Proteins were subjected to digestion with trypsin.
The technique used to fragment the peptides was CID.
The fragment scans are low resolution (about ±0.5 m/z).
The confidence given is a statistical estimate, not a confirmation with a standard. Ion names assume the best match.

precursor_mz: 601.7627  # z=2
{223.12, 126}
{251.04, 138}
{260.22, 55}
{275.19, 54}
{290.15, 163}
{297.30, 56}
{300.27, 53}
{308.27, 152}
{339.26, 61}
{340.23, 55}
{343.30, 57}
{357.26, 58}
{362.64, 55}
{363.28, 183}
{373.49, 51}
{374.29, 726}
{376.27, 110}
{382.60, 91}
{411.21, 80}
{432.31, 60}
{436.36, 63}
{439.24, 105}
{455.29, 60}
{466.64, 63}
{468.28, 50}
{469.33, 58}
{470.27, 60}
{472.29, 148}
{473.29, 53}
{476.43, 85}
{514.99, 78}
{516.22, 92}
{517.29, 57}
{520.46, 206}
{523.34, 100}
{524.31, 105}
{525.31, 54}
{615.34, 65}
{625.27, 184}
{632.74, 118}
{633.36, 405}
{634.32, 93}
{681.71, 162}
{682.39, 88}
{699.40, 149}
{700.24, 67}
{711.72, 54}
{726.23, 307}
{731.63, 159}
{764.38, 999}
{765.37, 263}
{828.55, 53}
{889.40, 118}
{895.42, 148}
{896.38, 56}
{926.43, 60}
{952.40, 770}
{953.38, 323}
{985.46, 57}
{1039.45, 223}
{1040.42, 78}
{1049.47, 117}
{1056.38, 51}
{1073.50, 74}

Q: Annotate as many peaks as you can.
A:
223.12  a2
251.04  b2
275.19  y3
290.15  b3-H2O
308.27  b3 or y6-H2O^2
376.27  y4
411.21  a4
439.24  b4
520.46  y10^2
615.34  y6-H2O
633.36  y6
634.32  y6 isotope
699.40  b6
700.24  b6 isotope
764.38  y7
765.37  y7 isotope
895.42  y8
896.38  y8 isotope
952.40  y9
953.38  y9 isotope
985.46  b9
1039.45  y10
1040.42  y10 isotope
1056.38  b10

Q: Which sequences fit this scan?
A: YSGMMEQTGAK
Estimated confidence: 0.99

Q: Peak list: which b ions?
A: b2, b4, b6, b9 and b10.